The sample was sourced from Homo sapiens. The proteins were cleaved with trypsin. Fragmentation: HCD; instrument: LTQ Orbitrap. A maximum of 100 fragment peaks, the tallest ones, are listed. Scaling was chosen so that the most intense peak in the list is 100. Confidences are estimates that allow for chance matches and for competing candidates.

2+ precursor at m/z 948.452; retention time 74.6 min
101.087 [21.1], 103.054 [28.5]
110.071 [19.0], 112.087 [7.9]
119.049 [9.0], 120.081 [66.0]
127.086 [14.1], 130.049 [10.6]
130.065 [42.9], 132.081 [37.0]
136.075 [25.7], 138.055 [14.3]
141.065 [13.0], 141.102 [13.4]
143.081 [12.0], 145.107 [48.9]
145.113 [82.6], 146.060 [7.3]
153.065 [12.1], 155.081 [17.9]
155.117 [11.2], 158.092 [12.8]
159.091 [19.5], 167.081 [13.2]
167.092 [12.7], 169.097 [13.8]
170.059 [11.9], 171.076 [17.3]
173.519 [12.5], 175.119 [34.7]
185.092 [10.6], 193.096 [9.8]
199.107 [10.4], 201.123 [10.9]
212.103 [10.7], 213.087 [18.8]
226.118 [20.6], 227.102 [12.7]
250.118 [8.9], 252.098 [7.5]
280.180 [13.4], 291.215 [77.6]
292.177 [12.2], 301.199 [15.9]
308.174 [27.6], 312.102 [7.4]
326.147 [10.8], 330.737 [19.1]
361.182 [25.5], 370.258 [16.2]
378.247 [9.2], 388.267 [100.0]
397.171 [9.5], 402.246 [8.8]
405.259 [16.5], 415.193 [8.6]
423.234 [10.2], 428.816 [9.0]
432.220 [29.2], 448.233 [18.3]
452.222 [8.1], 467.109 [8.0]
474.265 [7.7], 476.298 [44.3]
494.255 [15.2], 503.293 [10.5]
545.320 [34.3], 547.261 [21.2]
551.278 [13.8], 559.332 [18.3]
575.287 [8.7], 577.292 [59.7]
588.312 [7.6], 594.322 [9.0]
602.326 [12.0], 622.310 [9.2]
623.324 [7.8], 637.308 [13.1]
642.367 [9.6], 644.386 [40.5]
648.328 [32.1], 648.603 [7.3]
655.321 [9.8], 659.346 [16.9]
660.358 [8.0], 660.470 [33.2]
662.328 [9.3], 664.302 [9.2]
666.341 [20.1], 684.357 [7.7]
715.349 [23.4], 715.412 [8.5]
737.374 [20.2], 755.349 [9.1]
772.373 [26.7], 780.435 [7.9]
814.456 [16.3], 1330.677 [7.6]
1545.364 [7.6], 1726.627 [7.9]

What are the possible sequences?
(itraq4)-YWTAANSWGPAWGER, 0.99

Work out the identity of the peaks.
y1: 175.12
y3: 361.18
y4: 547.26
y6: 715.35
y7: 772.37
b1: 308.17
b2: 494.26
b4: 666.34
b5: 737.37
y1-NH3: 158.09
y7-NH3: 755.35
b3-H2O: 577.29
b4-H2O: 648.33
a1: 280.18
internal GPA: 226.12
immonium R-NH3: 112.09
immonium Y: 136.08
immonium W: 159.09